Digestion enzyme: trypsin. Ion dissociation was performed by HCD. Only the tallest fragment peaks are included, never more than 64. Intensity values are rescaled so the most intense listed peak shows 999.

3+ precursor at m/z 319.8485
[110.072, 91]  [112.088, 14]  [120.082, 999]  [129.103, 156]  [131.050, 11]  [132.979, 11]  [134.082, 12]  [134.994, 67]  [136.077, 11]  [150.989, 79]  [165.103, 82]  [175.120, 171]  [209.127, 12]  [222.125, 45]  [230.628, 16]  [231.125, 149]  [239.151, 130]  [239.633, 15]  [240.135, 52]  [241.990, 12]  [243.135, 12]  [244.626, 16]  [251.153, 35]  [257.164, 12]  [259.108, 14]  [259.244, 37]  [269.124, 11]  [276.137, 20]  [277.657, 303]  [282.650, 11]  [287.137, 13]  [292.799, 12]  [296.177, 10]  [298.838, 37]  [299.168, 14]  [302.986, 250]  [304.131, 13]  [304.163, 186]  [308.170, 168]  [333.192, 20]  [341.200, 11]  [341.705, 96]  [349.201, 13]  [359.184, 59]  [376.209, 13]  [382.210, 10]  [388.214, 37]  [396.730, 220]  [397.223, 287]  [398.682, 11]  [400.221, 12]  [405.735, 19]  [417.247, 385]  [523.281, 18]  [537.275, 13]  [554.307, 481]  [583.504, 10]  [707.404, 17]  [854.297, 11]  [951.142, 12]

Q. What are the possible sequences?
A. FQKHLER 99%

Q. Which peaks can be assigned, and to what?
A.
- 110.07: H immonium
- 112.09: R-NH3 immonium
- 120.08: F immonium
- 175.12: y1+
- 209.13: y3++
- 243.14: int(LE)
- 251.15: int(HL)
- 257.16: int(QK)
- 259.11: b2-NH3+
- 276.14: b2+
- 277.66: y4++
- 287.14: y2-NH3+
- 304.16: y2+
- 333.19: y5-NH3++
- 341.71: y5++
- 396.73: y6-H2O++
- 397.22: y6-NH3++
- 400.22: y3-NH3+
- 405.74: y6++
- 417.25: y3+
- 523.28: b4-H2O+
- 537.28: y4-NH3+
- 554.31: y4+

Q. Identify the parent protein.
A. Mediator of RNA polymerase II transcription subunit 7 (MED7, O43513), residues 153 to 159.

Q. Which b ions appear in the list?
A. b2.

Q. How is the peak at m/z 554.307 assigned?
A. Ion: y4+. m/z: 554.307. Corresponds to the last 4 residues (HLER), charge 1+.